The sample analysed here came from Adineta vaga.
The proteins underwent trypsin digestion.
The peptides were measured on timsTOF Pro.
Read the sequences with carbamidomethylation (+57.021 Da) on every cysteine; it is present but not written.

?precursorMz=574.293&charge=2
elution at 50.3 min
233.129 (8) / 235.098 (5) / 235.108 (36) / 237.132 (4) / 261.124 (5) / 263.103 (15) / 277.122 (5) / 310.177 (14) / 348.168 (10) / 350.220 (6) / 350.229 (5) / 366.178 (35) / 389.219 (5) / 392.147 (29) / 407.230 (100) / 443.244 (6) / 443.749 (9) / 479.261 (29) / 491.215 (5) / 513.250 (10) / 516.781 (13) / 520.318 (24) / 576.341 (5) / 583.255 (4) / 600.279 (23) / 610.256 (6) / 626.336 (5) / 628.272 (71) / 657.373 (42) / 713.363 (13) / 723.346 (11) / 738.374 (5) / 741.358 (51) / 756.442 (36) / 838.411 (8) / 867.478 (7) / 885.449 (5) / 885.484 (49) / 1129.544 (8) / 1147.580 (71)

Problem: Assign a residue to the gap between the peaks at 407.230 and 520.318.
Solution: Gap 113.088: leucine or isoleucine (L/I), residue mass 113.084.

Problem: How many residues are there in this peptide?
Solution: Length: 9 residues.

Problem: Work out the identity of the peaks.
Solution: 310.18 is y2 +YK | 407.23 is y3 +P | 520.32 is y4 +I | 657.37 is y5 +H | 756.44 is y6 +V | 885.48 is y7 +E | 443.24 is y7²⁺ | 516.78 is y8²⁺ +F | 263.10 is b2 +DF | 392.15 is b3 +E | 491.22 is b4 +V | 628.27 is b5 +H | 741.36 is b6 +I | 838.41 is b7 +P | 389.22 is y3-H2O | 867.48 is y7-H2O | 723.35 is b6-H2O | 235.11 is a2 | 600.28 is a5 | 713.36 is a6 | 1147.58 is precursor | 233.13 is int(PY-CO) | 261.12 is int(PY) | 348.17 is int(EVH-H2O) | 350.22 is int(VHI) | 366.18 is int(EVH) | 479.26 is int(EVHI) | 513.25 is int(FEVH)

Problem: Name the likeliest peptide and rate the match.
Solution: DFEVHIPYK
Confidence: 0.99
Close rivals: none in contention

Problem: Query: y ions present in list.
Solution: y2, y3, y4, y5, y6, y7 and y8.

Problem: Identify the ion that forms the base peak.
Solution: m/z 407.230 corresponds to y3, i.e. the last 3 residues (PYK), charge 1+.

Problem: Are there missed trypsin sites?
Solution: None.

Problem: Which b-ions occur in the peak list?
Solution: b2, b3, b4, b5, b6 and b7.